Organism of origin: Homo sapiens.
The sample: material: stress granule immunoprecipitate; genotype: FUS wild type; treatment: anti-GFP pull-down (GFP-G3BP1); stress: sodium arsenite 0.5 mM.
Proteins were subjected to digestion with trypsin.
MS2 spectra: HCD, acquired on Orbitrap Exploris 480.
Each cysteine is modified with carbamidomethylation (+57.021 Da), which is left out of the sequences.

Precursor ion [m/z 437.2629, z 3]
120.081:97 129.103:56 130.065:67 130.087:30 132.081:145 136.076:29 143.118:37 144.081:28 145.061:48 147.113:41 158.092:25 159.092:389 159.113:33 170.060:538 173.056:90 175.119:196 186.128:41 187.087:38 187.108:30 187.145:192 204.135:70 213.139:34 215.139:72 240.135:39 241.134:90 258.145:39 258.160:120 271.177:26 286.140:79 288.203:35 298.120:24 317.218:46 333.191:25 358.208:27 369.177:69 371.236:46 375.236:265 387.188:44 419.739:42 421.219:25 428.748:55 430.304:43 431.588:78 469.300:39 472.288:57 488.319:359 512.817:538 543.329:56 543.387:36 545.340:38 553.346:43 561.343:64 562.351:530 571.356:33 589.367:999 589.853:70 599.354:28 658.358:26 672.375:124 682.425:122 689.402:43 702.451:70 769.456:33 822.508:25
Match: WVSVRPLPSIR, high, 99%
Mods: none
Calculated monoisotopic mass: 1308.7666 Da
Precursor error: +0.2 ppm
Share of listed intensity explained: 36%
Bonds covered: 8 of 10
Species: Homo sapiens
Residues the ladder does not order: V4-R5, P6-L7
Peak labels: y1-17 158.092 | Imm-W 159.092 | y1 175.119 | a2 258.160 | y2-17 271.177 | y2 288.203 | y3-17 358.208 | y3 375.236 | p-17^3+ 431.588 | y8^2+ 469.300 | y4 472.288 | y9^2+ 512.817 | y10-18^2+ 553.346 | y10^2+ 562.351 | y6 682.425
Another precursor seems to contribute: DGLTLSLR (2+), giving b2 173.056 | b3 286.140 | b4 387.188 | y4 488.319 | y5 589.367 | y6 702.451